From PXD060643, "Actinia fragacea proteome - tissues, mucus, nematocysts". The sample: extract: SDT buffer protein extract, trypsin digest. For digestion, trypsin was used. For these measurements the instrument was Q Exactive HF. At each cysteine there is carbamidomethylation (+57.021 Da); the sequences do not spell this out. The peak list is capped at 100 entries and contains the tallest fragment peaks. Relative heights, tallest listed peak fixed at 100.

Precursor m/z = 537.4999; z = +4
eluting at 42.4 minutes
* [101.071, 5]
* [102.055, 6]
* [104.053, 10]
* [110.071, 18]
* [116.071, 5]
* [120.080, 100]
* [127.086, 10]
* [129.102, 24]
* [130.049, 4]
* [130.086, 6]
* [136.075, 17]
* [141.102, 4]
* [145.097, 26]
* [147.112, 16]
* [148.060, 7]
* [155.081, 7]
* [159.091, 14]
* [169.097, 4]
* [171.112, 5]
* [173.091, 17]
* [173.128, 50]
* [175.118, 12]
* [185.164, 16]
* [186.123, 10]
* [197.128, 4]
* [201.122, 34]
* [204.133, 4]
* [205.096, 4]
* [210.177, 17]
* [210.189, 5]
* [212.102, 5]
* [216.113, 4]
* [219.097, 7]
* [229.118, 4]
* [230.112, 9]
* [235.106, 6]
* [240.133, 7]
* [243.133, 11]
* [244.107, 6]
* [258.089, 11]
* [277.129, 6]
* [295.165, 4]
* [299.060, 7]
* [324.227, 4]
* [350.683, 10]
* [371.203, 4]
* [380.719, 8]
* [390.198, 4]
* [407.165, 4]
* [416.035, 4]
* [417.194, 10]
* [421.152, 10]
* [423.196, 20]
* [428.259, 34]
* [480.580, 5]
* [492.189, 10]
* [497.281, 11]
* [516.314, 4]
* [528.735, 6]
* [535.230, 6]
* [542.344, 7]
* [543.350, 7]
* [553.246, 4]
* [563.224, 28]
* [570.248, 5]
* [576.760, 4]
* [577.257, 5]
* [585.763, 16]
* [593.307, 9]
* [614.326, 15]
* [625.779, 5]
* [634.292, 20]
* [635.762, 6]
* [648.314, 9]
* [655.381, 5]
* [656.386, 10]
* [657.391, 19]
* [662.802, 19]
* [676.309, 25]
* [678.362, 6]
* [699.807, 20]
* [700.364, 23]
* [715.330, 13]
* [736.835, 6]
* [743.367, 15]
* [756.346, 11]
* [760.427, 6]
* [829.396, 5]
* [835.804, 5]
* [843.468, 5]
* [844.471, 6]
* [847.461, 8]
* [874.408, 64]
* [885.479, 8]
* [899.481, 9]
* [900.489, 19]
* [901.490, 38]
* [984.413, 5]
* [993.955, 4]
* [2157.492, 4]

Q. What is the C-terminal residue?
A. K, that is, lysine.

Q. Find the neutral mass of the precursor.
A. Computed: 2145.970 Da. Method: (m/z − 1.00728) × 4.

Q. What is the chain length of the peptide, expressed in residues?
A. 21 amino acid residues.

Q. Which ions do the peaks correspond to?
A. 147.112 y1 +K; 371.203 y3 +SH; 715.330 y7; 585.763 y12 2+; 634.292 y13 2+ +P; 423.196 y13 3+; 662.802 y14 2+ +G; 258.089 b2 +PC; 421.152 b3 +Y; 492.189 b4 +A; 563.224 b5 +A; 676.309 b6 +L; 129.102 y1-H2O; 130.086 y1-NH3; 576.760 y12-H2O 2+; 577.257 y12-NH3 2+; 625.779 y13-NH3 2+; 535.230 a5; 648.314 a6; 212.102 int. GPG; 553.246 int. PGGFGH; 102.055 immonium E; 110.071 immonium H; 120.080 immonium F; 136.075 immonium Y

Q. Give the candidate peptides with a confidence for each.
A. PCYAALFGPGGFGHGGTESHK
Chance of being right: 99%